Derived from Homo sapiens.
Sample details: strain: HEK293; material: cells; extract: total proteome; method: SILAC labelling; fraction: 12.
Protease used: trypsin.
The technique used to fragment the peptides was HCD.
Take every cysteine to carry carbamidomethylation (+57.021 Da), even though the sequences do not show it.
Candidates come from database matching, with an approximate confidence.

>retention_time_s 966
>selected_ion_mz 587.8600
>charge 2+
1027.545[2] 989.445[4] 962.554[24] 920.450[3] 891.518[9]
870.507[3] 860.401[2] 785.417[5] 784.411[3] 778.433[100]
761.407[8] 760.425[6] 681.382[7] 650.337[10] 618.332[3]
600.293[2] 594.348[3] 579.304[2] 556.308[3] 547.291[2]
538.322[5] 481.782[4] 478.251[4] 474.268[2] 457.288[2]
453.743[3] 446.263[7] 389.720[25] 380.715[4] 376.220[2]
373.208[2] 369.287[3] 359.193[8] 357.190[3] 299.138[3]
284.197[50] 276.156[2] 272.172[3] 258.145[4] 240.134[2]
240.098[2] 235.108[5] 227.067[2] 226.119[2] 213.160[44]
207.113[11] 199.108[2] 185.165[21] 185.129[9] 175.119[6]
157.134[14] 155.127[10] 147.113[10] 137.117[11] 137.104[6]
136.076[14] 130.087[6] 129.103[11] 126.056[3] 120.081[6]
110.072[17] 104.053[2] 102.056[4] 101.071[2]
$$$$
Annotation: 147.113 y1; 457.288 y4; 594.348 y5; 681.382 y6; 778.433 y7; 389.720 y7++; 891.518 y8; 446.263 y8++; 962.554 y9; 481.782 y9++; 538.322 y10++; 213.160 b2; 284.197 b3; 129.103 y1-H2O; 130.087 y1-NH3; 760.425 y7-H2O; 761.407 y7-NH3; 380.715 y7-H2O++; 185.165 a2; 157.134 internal LA-CO; 185.129 internal LA; 478.251 internal PSHR; 110.072 immonium H
Proposed peptides:
1) VLALPSHRGPK (almost certain)
PTMs: none
Calculated monoisotopic mass: 1173.6982 Da
Error: +6.1 ppm
Intensity explained: 70%
Backbone bonds with an ion: 8 of 10
Source protein: RNA-binding protein 28 (RBM28, Q9NW13)
Position in protein: 670-680
Organism: Homo sapiens
Measured neutral mass: 1173.705 Da